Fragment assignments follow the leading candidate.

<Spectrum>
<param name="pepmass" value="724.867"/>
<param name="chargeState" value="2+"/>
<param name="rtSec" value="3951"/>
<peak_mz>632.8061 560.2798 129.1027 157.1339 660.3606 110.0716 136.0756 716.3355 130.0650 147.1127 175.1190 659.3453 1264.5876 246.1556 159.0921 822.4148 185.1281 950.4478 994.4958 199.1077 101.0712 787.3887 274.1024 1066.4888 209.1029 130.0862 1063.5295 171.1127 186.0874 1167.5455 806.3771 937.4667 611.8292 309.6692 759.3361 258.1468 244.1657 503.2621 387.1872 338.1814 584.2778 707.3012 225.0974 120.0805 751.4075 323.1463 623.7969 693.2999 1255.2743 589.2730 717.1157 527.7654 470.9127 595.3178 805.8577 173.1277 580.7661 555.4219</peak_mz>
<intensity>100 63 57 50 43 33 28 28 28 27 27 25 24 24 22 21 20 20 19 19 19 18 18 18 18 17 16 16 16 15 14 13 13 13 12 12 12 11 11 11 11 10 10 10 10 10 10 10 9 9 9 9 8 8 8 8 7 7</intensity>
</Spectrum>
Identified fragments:
mz,ion
147.11,y1 +K
751.41,y6
937.47,y8 +DA
1066.49,y9 +E
1167.55,y10 +T
584.28,y10++
1264.59,y11 +P
632.81,y11++
185.13,b2 +AI
129.10,y1-H2O
130.09,y1-NH3
258.15,y2-H2O
623.80,y11-H2O++
157.13,a2
120.08,F immonium
Peptide: AIPTEDAKEFAEK
How sure: 0.99
Modified residues: none
Calculated monoisotopic mass: 1447.7195 Da
Observed mass: 1447.719 Da

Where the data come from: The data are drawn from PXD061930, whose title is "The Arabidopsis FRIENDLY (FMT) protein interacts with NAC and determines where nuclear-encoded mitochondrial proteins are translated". Sample origin: Arabidopsis thaliana. Sample details: material: seedlings; time: 8 days growth, 6 h biotin labelling; medium: liquid medium; extract: streptavidin-purified biotinylated proteins, on-bead trypsin digest. Digestion was done with trypsin. Analysis was carried out on Q Exactive Plus.